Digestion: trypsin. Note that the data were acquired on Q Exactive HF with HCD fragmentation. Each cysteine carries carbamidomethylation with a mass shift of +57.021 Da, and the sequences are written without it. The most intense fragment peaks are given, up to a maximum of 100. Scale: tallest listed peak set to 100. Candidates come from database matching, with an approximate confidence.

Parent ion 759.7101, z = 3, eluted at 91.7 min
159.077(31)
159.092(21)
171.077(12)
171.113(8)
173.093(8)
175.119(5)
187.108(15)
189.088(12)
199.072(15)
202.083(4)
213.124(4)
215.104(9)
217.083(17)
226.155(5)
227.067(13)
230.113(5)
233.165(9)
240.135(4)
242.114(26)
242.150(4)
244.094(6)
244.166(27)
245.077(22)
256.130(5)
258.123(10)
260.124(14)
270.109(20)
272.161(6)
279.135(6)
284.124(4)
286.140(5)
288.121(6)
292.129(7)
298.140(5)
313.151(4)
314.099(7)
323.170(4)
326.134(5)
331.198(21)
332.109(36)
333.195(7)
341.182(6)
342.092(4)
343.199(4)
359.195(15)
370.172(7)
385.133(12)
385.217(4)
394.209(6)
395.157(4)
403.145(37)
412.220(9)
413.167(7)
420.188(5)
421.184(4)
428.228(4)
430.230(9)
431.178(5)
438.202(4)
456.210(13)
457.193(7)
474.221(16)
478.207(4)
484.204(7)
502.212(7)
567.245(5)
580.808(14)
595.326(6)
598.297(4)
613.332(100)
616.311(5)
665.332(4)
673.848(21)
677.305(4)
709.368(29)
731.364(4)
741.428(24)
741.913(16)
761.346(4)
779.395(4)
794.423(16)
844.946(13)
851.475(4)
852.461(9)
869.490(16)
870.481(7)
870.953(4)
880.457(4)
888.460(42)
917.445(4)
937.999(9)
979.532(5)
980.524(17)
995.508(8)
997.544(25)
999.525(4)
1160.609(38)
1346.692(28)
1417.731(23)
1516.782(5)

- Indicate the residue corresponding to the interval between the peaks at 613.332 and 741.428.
  Measured gap 128.096 versus residue mass 128.095: a match to lysine (K).

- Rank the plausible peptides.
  {"ASQ[+0.9840]DVSTAVAWYQQKPGQSPK": "firm"}

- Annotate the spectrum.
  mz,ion
159.077,b(2)
159.092,imm. W
171.077,internal ST-H2O
171.113,internal AV
173.093,internal TA
187.108,internal VS
189.088,internal ST
199.072,internal SQ[+0.9840]-H2O
215.104,internal DV
217.083,internal SQ[+0.9840]
226.155,y(2)-H2O
242.150,internal AVA
244.166,y(2)
245.077,internal Q[+0.9840]D
258.123,internal AW
260.124,a(3)
270.109,b(3)-H2O
272.161,internal TAV
288.121,b(3)
292.129,internal YQ
313.151,internal QSP
314.099,internal SQ[+0.9840]D-H2O
331.198,y(3)
332.109,internal SQ[+0.9840]D
343.199,internal TAVA
359.195,internal VSTA
370.172,internal PGQS
385.133,b(4)-H2O
403.145,b(4)
420.188,internal YQQ
428.228,internal AVAW
431.178,internal SQ[+0.9840]DV
474.221,a(5)
478.207,internal WYQ
484.204,b(5)-H2O
502.212,b(5)
580.808,y(10)++
595.326,y(6)-H2O
613.332,y(6)
665.332,y(11)-NH3++
673.848,y(11)++
709.368,y(12)++
741.428,y(7)
794.423,y(14)++
844.946,y(15)++
851.475,y(8)-H2O
852.461,y(8)-NH3
869.490,y(8)
888.460,y(16)++
937.999,y(17)++
979.532,y(9)-H2O
980.524,y(9)-NH3
995.508,y(18)++
997.544,y(9)
1160.609,y(10)
1346.692,y(11)
1417.731,y(12)
1516.782,y(13)

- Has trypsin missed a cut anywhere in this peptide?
  No missed sites.

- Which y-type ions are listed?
  y2, y3, y6, y7, y8, y9, y10, y11, y12, y13, y14, y15, y16, y17 and y18.

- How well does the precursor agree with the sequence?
  Compared with the calculated m/z (759.7097), the error amounts to +0.5 ppm.

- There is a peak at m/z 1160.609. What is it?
  m/z 1160.609 = y(10); the last 10 residues (YQQKPGQSPK), charge 1+.